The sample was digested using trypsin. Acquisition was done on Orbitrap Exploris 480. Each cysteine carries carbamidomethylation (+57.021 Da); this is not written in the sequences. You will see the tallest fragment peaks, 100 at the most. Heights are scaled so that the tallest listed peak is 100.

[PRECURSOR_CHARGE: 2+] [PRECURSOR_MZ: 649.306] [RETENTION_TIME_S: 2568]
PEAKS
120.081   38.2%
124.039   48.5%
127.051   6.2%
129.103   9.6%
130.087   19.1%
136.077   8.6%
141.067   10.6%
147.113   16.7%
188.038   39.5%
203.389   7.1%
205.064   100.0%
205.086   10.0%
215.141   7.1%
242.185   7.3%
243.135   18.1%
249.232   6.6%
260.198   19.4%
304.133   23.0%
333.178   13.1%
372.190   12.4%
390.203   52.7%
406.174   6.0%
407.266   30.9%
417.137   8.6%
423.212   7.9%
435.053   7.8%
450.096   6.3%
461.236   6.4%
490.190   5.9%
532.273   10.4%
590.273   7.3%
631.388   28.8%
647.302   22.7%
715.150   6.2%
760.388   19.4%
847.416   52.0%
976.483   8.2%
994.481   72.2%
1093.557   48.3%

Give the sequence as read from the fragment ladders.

The 2+ precursor at m/z 649.306 corresponds to a neutral mass of 1296.597 Da.

Here is the y series, read from the C-terminus and starting from water plus a proton (19.018):
y1 147.113: +128.095 = K
y? 333.178: +186.065 = a gap that could be W, or A + D, or E + G
y? 461.236: +128.058 = Q
y? 532.273: +71.037 = A
y? 647.302: +115.029 = D
y? 760.388: +113.086 = L/I
y? 847.416: +87.028 = S
y? 994.481: +147.065 = F
y? 1093.557: +99.076 = V
The gap from the last y ion to the whole peptide (MH+) is 204.05, which corresponds to a gap that could be G + M(+15.99)

b ladder as read from the N-terminus, with a proton (1.007) as the base:
b2 205.064: +204.057 = a gap that could be G + M(+15.99)
b3 304.133: +99.069 = V

Result: <204.057>VFSLDAQ<186.065>K, incomplete where a mass is shown. Any L could be I.

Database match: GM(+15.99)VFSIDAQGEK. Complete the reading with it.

204.057: GM(+15.99), 204.057 by calculation
186.065: GE, 186.064 by calculation
Whole peptide: calculated 1296.602 Da, measured 1296.597.

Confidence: near certain, 99%
What each peak is:
120.081	imm. F
129.103	y1-H2O
130.087	y1-NH3
141.067	b2-CH4SO
147.113	y1
205.064	b2
304.133	b3
333.178	y3
461.236	y4
532.273	y5
647.302	y6
760.388	y7
847.416	y8
976.483	y9-H2O
994.481	y9
1093.557	y10